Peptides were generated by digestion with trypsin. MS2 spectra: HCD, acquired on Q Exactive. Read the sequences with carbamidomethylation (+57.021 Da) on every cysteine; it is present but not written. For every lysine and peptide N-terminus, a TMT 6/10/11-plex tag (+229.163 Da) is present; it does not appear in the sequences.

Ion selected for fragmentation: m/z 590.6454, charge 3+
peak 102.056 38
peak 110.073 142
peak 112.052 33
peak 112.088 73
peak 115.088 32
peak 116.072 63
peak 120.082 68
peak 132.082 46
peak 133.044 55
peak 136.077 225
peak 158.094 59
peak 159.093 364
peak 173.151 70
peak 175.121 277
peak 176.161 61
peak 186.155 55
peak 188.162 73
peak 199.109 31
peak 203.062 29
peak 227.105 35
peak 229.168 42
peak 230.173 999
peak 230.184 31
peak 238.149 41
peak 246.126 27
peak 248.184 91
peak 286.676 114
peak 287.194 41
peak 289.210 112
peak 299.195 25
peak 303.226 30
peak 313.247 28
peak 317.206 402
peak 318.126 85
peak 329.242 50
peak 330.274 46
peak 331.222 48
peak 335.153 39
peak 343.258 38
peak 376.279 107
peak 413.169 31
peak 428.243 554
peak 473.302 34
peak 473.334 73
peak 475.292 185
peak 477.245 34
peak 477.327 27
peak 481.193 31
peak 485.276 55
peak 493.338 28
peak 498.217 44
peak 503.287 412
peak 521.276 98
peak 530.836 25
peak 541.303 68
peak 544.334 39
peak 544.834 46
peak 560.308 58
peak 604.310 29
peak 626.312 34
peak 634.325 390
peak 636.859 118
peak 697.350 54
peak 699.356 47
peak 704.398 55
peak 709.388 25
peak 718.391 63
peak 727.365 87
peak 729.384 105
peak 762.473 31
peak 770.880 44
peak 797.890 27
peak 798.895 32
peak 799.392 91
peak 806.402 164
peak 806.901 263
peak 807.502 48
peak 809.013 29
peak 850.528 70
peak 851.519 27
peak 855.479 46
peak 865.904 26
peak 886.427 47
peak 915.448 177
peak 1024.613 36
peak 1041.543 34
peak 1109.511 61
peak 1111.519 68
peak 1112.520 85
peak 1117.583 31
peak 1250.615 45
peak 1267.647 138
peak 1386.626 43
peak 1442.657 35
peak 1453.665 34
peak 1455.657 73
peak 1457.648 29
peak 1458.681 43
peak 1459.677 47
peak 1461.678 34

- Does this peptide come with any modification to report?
  None.

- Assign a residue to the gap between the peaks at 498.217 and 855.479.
  The match is lysine (K) with a TMT 6/10/11-plex tag: gap 357.262, residue mass 357.258.

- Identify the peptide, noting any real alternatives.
  SWPEADKYCR
P(correct): 99%

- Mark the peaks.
  m/z 230.173: whole tag
m/z 428.243: y(4)++
m/z 503.287: b(2)
m/z 317.206: b(1)
m/z 634.325: y(8)++
m/z 159.093: imm W
m/z 175.121: y(1)
m/z 136.077: imm Y
m/z 475.292: a(2)
m/z 915.448: b(6)
m/z 1267.647: y(8)
m/z 636.859: b(7)++
m/z 289.210: a(1)
m/z 729.384: b(4)
m/z 521.276: y(6)++
m/z 727.365: y(9)++
m/z 318.126: y(2)-NH3
m/z 112.088: imm R-NH3
m/z 718.391: b(8)++
m/z 158.094: y(1)-NH3
m/z 133.044: imm C(cam)
m/z 485.276: b(2)-H2O
m/z 855.479: y(4)
m/z 1250.615: y(8)-NH3
m/z 498.217: y(3)
m/z 335.153: y(2)
m/z 544.334: int. ADK
m/z 102.056: imm E
m/z 227.105: int. PE
m/z 477.245: y(5)-NH3++
m/z 1041.543: y(6)
m/z 413.169: int. PEAD
m/z 481.193: y(3)-NH3
m/z 199.109: int. PE-CO
m/z 709.388: b(8)-H2O++

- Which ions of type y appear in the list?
  y1, y2, y3, y4, y6, y8 and y9.

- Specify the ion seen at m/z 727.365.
  Peak m/z 727.365 -> y(9)++: the last 9 residues (WPEADKYCR), charge 2+.

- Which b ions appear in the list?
  b1, b2, b4, b6, b7 and b8.

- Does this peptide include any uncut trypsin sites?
  1 (after K7).